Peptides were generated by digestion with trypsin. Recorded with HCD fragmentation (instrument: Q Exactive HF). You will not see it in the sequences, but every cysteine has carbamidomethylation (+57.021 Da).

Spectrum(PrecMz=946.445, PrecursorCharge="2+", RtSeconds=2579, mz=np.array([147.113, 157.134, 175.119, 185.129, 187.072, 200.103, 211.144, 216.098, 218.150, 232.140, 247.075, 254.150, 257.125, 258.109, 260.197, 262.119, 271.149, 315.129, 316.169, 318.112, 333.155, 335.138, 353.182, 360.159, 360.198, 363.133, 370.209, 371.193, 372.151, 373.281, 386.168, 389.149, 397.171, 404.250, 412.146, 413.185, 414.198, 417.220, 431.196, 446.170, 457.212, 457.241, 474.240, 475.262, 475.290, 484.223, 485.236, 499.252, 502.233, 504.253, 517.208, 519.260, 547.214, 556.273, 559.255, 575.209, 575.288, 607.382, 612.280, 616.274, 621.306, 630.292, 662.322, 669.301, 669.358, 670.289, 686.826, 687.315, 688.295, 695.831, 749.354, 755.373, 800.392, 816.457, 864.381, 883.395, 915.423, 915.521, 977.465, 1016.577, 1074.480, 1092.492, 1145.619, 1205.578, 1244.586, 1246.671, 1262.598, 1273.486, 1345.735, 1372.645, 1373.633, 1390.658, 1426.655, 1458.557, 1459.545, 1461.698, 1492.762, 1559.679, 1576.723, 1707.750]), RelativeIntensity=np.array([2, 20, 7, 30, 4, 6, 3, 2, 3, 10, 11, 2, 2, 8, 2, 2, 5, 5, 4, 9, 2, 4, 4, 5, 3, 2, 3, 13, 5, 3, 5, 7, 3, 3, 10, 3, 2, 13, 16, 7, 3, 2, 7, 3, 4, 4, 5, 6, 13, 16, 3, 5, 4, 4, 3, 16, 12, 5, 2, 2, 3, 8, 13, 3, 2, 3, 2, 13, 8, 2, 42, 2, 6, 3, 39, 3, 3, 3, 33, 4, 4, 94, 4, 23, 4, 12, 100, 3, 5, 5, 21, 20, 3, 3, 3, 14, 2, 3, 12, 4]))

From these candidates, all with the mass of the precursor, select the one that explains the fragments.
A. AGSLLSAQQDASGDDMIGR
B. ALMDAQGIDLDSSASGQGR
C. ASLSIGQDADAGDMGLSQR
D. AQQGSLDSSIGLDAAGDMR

ALMDAQGIDLDSSASGQGR, option B.

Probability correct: 99%
Matched peaks: {"175.119": "y1", "232.140": "y2", "360.198": "y3", "417.220": "y4", "504.253": "y5", "575.288": "y6", "662.322": "y7", "749.354": "y8", "864.381": "y9", "977.465": "y10", "1092.492": "y11", "1205.578": "y12", "1262.598": "y13", "1390.658": "y14", "695.831": "y14^2+", "1461.698": "y15", "1576.723": "y16", "1707.750": "y17", "185.129": "b2", "316.169": "b3", "431.196": "b4", "502.233": "b5", "630.292": "b6", "687.315": "b7", "800.392": "b8", "915.423": "b9", "1074.480": "y11-18", "1244.586": "y13-18", "1372.645": "y14-18", "1373.633": "y14-17", "686.826": "y14-18^2+", "413.185": "b4-18", "484.223": "b5-18", "612.280": "b6-18", "669.301": "b7-18", "670.289": "b7-17", "157.134": "a2", "474.240": "a5", "187.072": "DA internal", "200.103": "AQ internal", "216.098": "ASG internal", "247.075": "MD internal", "257.125": "AQG internal", "315.129": "DAQ internal", "318.112": "MDA internal", "360.159": "LMD internal", "370.209": "AQGI internal", "372.151": "DAQG internal", "414.198": "QGID internal", "446.170": "MDAQ internal"}